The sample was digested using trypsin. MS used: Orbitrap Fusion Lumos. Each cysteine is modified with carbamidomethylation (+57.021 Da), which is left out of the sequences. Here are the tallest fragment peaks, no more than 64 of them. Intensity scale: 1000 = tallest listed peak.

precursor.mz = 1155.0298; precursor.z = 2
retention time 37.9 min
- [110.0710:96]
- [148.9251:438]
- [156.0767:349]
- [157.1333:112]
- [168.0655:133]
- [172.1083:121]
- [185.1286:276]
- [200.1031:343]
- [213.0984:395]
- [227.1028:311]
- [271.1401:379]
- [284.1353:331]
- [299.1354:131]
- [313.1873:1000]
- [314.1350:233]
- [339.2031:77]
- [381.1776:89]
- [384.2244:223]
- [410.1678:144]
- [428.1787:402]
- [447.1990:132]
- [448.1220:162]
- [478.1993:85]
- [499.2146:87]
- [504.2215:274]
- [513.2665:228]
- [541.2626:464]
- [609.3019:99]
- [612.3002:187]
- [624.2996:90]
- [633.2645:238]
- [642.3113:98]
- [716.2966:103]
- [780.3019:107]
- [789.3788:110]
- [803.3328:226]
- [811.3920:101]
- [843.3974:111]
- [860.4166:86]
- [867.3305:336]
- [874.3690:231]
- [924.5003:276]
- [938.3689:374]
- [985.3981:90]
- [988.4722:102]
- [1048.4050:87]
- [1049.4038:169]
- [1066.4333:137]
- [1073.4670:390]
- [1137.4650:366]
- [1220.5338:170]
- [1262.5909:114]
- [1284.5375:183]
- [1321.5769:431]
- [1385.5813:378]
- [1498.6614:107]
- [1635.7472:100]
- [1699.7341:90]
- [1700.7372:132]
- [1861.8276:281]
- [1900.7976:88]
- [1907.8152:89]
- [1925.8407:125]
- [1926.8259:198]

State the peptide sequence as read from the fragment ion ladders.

The precursor appears at m/z 1155.0298 with charge 2+; its neutral mass is 2308.045 Da.

y series from the C-terminal end, starting value H2O + H+ (19.018):
y1 156.0767: +137.0589 = H
y2 213.0984: +57.0217 = G
y3 284.1353: +71.0369 = A
y4 447.1990: +163.0637 = Y
y5 504.2215: +57.0225 = G
y6 633.2645: +129.0430 = E
y7 780.3019: +147.0374 = M(+15.99)
y8 867.3305: +87.0286 = S
y9 938.3689: +71.0384 = A
y10 1066.4333: +128.0644 = Q
y11 1137.4650: +71.0317 = A
y12 1284.5375: +147.0725 = F
y13 1385.5813: +101.0438 = T
y14 1498.6614: +113.0801 = L/I
y16 1699.7341: +201.0727 = a gap that could be N + S
y18 1925.8407: +226.1066 = a gap that could be E + P
Intact peptide (MH+) less the final y ion: 383.21 = unidentified residues

From the N-terminus, the b series, with one proton (1.007) as its origin:
b2 185.1286: +184.1213 = a gap that could be A + L/I
b3 313.1873: +128.0587 = Q
b4 384.2244: +71.0371 = A
b 811.3920: +427.1676 = unidentified residues

That gives (184.1213 Da)QA(226.1066 Da)(201.0727 Da)LTFAQASM(+15.99)EGYAGH; these steps do not settle the rest. Leu and Ile weigh the same, so both are written L.

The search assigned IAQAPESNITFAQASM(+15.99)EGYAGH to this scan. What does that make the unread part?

184.1213: IA, 184.121 by calculation
226.1066: PE, 226.095 by calculation
201.0727: SN, 201.075 by calculation
Peptide mass: 2308.043 Da (calculated).

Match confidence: almost certain
What each peak is: 313.1873 b3+; 541.2626 PESNI internal; 1321.5769 y13-CH4SO+; 428.1787 PESN internal; 213.0984 y2+; 1073.4670 y11-CH4SO+; 271.1401 AQA internal; 1385.5813 y13+; 938.3689 y9+; 1137.4650 y11+; 156.0767 y1+; 200.1031 AQ internal; 867.3305 y8+; 284.1353 y3+; 227.1028 PE internal; 1861.8276 y18-CH4SO+; 185.1286 b2+; 504.2215 y5+; 633.2645 y6+; 314.1350 PES internal; 874.3690 y9-CH4SO+; 803.3328 y8-CH4SO+; 384.2244 b4+; 1284.5375 y12+; 1220.5338 y12-CH4SO+; 1049.4038 y10-NH3+; 1066.4333 y10+; 1700.7372 y16+ M+1; 447.1990 y4+; 1925.8407 y18+; 172.1083 AQ-CO internal; 157.1333 a2+; 1498.6614 y14+; 780.3019 y7+; 716.2966 y7-CH4SO+; 811.3920 b8+; 1635.7472 y16-CH4SO+; 642.3113 PESNIT internal; 110.0710 imm. H; 1699.7341 y16+; 1907.8152 y18-H2O+